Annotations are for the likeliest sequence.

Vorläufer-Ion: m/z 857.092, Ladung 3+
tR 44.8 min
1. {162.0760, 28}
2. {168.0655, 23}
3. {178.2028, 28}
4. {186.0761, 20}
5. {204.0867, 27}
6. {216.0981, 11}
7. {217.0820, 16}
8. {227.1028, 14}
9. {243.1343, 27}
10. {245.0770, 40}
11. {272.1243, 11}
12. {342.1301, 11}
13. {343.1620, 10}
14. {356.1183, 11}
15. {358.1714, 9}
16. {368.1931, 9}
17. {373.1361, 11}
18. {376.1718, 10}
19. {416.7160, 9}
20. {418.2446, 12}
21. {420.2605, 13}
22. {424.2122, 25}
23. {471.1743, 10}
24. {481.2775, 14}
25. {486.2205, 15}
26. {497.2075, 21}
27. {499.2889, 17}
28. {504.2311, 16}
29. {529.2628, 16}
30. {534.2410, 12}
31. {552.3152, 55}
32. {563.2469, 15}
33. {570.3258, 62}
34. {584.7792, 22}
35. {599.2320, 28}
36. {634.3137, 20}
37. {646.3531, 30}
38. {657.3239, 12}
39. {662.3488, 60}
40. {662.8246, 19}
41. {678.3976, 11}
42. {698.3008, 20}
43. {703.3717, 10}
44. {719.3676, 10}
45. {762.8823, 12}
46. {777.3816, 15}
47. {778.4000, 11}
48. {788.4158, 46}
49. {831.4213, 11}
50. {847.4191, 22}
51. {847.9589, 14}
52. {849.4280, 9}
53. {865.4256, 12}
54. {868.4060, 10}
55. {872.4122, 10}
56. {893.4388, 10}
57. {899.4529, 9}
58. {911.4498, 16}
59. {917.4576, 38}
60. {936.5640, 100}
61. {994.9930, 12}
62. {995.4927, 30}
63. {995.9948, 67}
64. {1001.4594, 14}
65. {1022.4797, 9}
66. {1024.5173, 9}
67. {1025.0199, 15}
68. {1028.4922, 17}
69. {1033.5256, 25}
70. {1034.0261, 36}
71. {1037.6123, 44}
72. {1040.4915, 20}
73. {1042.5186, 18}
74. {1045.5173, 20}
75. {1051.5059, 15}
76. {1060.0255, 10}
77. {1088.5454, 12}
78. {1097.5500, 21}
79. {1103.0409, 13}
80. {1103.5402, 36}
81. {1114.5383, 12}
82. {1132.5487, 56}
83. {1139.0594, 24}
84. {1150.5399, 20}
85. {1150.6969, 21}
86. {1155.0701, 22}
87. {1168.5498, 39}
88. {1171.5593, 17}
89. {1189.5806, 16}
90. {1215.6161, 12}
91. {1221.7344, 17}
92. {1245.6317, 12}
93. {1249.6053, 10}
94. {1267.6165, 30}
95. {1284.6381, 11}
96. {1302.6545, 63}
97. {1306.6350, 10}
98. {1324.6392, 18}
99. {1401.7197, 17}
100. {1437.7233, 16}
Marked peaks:
376.1718: y3 +DEL
504.2311: y4 +Q
788.4158: y7 +GKV
917.4576: y8 +E
1045.5173: y9 +Q
1132.5487: y10 +S
1245.6317: y11 +L
1302.6545: y12 +G
1401.7197: y13 +V
499.2889: b5
570.3258: b6 +A
911.4498: b9 +PED
1040.4915: b10 +E
1168.5498: b11 +Q
584.7792: b11++
1267.6165: b12 +V
634.3137: b12++
1324.6392: b13 +G
662.8246: b13++
1437.7233: b14 +L
719.3676: b14++
762.8823: b15++ +S
1033.5256: b20++
1097.5500: b21++ +Q
1155.0701: b22++ +D
243.1343: y2-H2O
486.2205: y4-H2O
899.4529: y8-H2O
1028.4922: y9-NH3
1114.5383: y10-H2O
1284.6381: y12-H2O
368.1931: b4-H2O
481.2775: b5-H2O
552.3152: b6-H2O
893.4388: b9-H2O
1022.4797: b10-H2O
1150.5399: b11-H2O
1249.6053: b12-H2O
1306.6350: b13-H2O
1024.5173: b20-H2O++
1025.0199: b20-NH3++
1088.5454: b21-H2O++
216.0981: internal SQ
217.0820: internal ED-CO
227.1028: internal PE
245.0770: internal ED
342.1301: internal PED
343.1620: internal VQD
373.1361: internal DEQ
471.1743: internal PEDE
599.2320: internal PEDEQ
698.3008: internal PEDEQV
1034.0261: b20++ iso1
Assignment: EAGKIAPEDEQVGLSQEGKVQDEL
Reliability: 0.99
Chemical formula: C108H177N29O43
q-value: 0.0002
Measured neutral mass: 2568.254 Da

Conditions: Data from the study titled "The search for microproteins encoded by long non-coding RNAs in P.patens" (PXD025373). Sampled organism(s): Physcomitrium patens. Conditions of this sample: material: gametophore; extract: endogenous peptides. The peptides went into the measurement without being digested by a protease. MS/MS on Q Exactive HF, fragmentation by HCD.